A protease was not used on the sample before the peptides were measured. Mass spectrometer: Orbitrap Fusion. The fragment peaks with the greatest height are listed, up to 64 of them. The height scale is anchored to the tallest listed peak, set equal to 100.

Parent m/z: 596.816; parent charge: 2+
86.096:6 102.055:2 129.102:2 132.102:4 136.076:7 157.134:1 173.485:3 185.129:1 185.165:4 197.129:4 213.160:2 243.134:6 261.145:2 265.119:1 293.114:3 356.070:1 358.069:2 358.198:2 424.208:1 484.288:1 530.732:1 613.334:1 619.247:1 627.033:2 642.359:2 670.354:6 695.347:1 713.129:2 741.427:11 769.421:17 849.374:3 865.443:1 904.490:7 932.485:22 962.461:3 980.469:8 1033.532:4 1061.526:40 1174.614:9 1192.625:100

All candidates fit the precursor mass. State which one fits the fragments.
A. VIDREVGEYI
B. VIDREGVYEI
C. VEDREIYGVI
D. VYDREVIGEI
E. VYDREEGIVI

VIDREGVYEI (B). Match counts for b and y ions: 9 for A, 12 for B, 3 for C, 4 for D and 4 for E.

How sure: near certain, 99%
Labelled peaks: 86.10 is Imm-L/I | 102.06 is Imm-E | 132.10 is y1+ | 136.08 is Imm-Y | 185.17 is a2+ | 213.16 is b2+ | 243.13 is y2-H2O+ | 261.15 is y2+ | 265.12 is int YE-CO | 293.11 is int YE | 424.21 is y3+ | 484.29 is b4+ | 613.33 is b5+ | 642.36 is a6+ | 670.35 is b6+ | 741.43 is a7+ | 769.42 is b7+ | 865.44 is y7+ | 904.49 is a8+ | 932.49 is b8+ | 962.46 is y8-H2O+ | 980.47 is y8+ | 1033.53 is a9+ | 1061.53 is b9+ | 1192.63 is p+